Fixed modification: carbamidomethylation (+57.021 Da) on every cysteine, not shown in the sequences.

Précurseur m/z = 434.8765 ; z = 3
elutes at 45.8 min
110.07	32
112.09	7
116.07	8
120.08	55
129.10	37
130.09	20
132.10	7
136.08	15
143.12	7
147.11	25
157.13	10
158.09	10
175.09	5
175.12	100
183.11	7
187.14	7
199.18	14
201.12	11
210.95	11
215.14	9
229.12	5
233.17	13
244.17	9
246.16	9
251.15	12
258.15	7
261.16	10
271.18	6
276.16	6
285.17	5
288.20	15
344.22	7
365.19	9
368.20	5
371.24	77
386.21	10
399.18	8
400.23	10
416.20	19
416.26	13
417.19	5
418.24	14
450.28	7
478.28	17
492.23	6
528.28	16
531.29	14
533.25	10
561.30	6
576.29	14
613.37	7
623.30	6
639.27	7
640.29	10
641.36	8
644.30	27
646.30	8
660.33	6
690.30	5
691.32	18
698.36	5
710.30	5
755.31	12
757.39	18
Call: no peptide assigned
Precursor neutral mass: 1301.608 Da

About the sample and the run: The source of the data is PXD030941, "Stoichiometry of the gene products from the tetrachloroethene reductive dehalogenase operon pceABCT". The sample under study is from Dehalobacter restrictus. Proteins were digested with trypsin. Instrument: Orbitrap Exploris 480; fragmentation: HCD.